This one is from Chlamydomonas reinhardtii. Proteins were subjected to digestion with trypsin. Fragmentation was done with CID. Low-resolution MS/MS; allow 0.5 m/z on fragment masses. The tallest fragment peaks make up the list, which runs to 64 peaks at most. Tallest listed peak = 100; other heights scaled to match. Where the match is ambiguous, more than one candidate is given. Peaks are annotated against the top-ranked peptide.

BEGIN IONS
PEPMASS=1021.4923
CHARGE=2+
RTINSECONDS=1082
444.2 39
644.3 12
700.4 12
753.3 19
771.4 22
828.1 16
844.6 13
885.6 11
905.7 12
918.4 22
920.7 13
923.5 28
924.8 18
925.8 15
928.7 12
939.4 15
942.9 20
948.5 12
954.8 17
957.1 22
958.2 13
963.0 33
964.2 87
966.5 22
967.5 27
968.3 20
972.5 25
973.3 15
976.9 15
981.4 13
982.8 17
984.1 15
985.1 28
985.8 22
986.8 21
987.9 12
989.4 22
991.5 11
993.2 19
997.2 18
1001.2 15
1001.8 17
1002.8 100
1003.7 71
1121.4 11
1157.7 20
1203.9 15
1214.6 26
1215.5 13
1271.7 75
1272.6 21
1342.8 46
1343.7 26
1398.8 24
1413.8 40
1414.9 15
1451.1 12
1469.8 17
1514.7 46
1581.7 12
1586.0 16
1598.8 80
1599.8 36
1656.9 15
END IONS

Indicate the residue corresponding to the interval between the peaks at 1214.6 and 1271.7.
The match is glycine (G): gap 57.1, residue mass 57.0.

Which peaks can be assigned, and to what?
444.2 y4; 644.3 y6; 700.4 b8; 771.4 b9; 844.6 y8; 885.6 b11; 964.2 y23²⁺; 981.4 b13-H2O; 1157.7 y13; 1214.6 y14; 1215.5 y14 13C; 1271.7 y15; 1272.6 y15 13C; 1342.8 y16; 1343.7 y16 13C; 1398.8 b18; 1413.8 y17; 1414.9 y17 13C; 1469.8 b19; 1514.7 y18; 1581.7 b20-NH3; 1586.0 y19; 1598.8 b20; 1599.8 b20 13C; 1656.9 y20

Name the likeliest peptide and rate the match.
- DKAAAATAAGGGGGAAAEAEPEAK | near certain